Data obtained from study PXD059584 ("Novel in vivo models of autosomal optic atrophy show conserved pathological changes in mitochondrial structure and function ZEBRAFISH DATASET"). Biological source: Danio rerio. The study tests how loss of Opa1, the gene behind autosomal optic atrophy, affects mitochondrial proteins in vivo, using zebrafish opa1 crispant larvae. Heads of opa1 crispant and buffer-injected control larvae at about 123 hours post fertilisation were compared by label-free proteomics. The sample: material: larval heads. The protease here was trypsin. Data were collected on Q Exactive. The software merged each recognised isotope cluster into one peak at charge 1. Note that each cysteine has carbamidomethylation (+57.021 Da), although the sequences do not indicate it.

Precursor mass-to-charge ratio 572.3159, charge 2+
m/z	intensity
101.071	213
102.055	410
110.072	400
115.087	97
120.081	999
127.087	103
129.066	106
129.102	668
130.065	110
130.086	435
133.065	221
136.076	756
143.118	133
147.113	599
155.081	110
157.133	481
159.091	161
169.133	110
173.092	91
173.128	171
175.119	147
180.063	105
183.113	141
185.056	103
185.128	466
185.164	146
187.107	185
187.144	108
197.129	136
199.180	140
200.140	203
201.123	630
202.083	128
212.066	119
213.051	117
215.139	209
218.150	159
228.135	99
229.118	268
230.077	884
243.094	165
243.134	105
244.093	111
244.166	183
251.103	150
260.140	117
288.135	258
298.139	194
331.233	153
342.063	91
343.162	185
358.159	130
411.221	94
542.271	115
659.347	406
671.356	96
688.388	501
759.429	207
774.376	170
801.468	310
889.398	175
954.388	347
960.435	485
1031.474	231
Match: DNLLDLELAK
Conf.: 0.99
Formula: C50H86N12O18; Theoretical neutral mass: 1142.6183 Da; Mass error: -0.9 ppm; Explained intensity: 36%; Bond coverage: 6 of 9; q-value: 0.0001; Species: Danio rerio; Neutral mass: 1142.617 Da; Residues whose order the peaks leave open: D1-N2, D5-E7
Peak annotations:
102.06 imm(E)
129.10 y(1)-H2O
130.09 y(1)-NH3
147.11 y(1)
200.14 y(2)-H2O
201.12 y(2)-NH3
202.08 a(2)
212.07 b(2)-H2O
213.05 b(2)-NH3
218.15 y(2)
230.08 b(2)
331.23 y(3)
343.16 b(3)
358.16 internal DLE
671.36 y(6)-NH3
688.39 y(6)
801.47 y(7)